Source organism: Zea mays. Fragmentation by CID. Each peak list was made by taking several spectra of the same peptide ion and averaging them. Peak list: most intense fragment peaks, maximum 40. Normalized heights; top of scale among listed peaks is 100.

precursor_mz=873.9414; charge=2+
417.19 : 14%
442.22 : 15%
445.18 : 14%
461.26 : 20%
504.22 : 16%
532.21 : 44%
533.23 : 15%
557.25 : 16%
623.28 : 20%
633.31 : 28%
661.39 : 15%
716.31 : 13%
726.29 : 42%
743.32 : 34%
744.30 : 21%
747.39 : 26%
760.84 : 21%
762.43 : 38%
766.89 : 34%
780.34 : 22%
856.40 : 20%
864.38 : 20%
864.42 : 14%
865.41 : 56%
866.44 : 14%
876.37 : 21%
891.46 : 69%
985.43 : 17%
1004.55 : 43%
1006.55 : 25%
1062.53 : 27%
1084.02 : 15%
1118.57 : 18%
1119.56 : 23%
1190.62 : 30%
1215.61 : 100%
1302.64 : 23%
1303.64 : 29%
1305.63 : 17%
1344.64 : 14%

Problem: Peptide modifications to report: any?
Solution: No, nothing to report.

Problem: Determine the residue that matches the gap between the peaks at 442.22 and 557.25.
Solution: The residue mass of aspartate (D) is 115.03, which matches the gap of 115.03.

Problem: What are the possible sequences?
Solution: VDLNDGEIETSINSIK
Conf.: 0.99
Other contenders: n/a

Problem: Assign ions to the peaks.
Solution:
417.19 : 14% ?
442.22 : 15% b4
445.18 : 14% ?
461.26 : 20% y4
504.22 : 16% ?
532.21 : 44% ?
533.23 : 15% ?
557.25 : 16% b5
623.28 : 20% ?
633.31 : 28% ?
661.39 : 15% y6
716.31 : 13% ?
726.29 : 42% b7-NH3
743.32 : 34% b7
744.30 : 21% ?
747.39 : 26% ?
760.84 : 21% ?
762.43 : 38% y7
766.89 : 34% y14²⁺
780.34 : 22% ?
856.40 : 20% b8
864.38 : 20% ?
864.42 : 14% ?
865.41 : 56% p-NH3²⁺
866.44 : 14% ?
876.37 : 21% ?
891.46 : 69% y8
985.43 : 17% b9
1004.55 : 43% y9
1006.55 : 25% ?
1062.53 : 27% ?
1084.02 : 15% ?
1118.57 : 18% ?
1119.56 : 23% ?
1190.62 : 30% y11
1215.61 : 100% ?
1302.64 : 23% ?
1303.64 : 29% ?
1305.63 : 17% y12
1344.64 : 14% ?

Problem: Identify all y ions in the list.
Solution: y4, y6, y7, y8, y9, y11, y12 and y14.